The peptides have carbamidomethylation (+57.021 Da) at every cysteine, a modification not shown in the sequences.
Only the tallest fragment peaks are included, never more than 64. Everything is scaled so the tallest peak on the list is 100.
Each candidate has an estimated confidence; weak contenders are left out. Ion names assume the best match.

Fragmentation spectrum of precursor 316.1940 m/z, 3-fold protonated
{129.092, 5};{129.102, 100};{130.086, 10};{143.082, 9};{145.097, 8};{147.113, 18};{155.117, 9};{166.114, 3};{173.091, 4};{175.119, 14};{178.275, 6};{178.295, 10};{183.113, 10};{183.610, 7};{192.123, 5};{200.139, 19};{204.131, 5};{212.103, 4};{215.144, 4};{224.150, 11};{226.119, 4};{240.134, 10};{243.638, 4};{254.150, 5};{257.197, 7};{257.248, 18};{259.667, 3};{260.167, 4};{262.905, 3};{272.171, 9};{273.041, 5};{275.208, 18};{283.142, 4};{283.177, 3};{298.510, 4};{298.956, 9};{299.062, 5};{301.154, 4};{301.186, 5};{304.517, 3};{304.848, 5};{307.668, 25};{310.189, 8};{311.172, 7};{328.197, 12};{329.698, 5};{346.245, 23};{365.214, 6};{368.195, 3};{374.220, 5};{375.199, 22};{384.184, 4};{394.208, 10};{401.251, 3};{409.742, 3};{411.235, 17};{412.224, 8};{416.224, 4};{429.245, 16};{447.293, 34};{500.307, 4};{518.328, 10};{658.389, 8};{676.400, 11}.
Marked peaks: 147.113 = y1+, 275.208 = y2+, 346.245 = y3+, 447.293 = y4+, 224.150 = y4++, 518.328 = y5+, 259.667 = y5++, 310.189 = y6++, 676.400 = y7+, 374.220 = y8++, 409.742 = y9++, 200.139 = b2+, 328.197 = b4+, 429.245 = b5+, 129.102 = y1-H2O+, 130.086 = y1-NH3+, 257.197 = y2-H2O+, 215.144 = y4-H2O++, 301.186 = y6-H2O++, 658.389 = y7-H2O+, 329.698 = y7-H2O++, 365.214 = y8-H2O++, 183.113 = b2-NH3+, 254.150 = b3-NH3+, 311.172 = b4-NH3+, 411.235 = b5-H2O+, 412.224 = b5-NH3+, 401.251 = a5+, 143.082 = int. AA, 145.097 = int. TA-CO, 173.091 = int. TA
Assignment: KAAGTATAKK (confidence 0.99)
Modified residues: none
Elemental formula: C40H75N13O13
Matched intensity: 63%
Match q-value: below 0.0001
Protein match: Histone H1.4 (H1-4, P43274)
Location: 140-149
Stretches of unproven order: none

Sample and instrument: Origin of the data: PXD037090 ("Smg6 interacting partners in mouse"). The sample comes from Mus musculus. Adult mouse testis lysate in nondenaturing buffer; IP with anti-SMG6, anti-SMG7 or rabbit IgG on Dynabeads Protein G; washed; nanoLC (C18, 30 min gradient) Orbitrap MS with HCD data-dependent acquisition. Conditions of this sample: material: chromatoid body from testis; genotype: Smg6 germ-cell conditional knockout (Ngn3-Cre); extract: DDX4 immunoprecipitation (chromatoid body isolation). Digestion enzyme: trypsin. How were the spectra acquired? On LTQ Orbitrap Elite, using HCD.